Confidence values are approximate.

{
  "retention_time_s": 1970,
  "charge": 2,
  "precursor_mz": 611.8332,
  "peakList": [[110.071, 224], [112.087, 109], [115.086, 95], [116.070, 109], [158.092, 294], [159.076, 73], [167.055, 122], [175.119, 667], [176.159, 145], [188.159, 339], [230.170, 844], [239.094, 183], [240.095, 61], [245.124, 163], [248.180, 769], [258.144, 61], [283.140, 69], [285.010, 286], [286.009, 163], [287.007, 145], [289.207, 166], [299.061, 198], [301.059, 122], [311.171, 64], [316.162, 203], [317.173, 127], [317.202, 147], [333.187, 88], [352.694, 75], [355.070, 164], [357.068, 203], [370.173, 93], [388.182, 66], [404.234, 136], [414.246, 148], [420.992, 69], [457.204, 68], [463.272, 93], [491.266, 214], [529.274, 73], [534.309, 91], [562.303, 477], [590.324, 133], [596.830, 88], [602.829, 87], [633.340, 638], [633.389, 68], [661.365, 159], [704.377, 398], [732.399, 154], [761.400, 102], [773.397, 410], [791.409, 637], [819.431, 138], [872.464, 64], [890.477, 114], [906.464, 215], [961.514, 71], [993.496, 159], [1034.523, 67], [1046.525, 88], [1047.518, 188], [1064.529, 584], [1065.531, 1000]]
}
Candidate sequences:
- (+229.16)-SSSAAASVASR | very strong
Modified residues: a TMT 6/10/11-plex tag on the N-terminus; Formula: C46[13C]4H88N15[15N]O19; Mass error: +0.2 ppm; Matched intensity: 53%; Backbone bonds with an ion: 10 of 10; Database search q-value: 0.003; Taxon: Homo sapiens; Cleavage: one end was not made by the enzyme; Residues whose order the peaks leave open: none
Fragment ions:
immonium R-NH3	112.087
y1-NH3	158.092
int. SA	159.076
y1	175.119
tag ion	230.170
y2-NH3	245.124
int. ASV	258.144
a1	289.207
y3-NH3	316.162
b1	317.202
y3	333.187
b2	404.234
y4-H2O	414.246
a3	463.272
b3	491.266
a4	534.309
b4	562.303
y6	590.324
p-H2O(2+)	602.829
b5	633.340
y7	661.365
b6	704.377
y8	732.399
b7-H2O	773.397
b7	791.409
y9	819.431
b8-H2O	872.464
b8	890.477
y10	906.464
b9	961.514

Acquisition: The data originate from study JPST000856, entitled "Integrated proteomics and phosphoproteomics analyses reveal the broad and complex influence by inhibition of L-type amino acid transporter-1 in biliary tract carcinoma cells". organism=Homo sapiens. Peptides were produced with trypsin as the protease. Spectra were acquired on Q Exactive.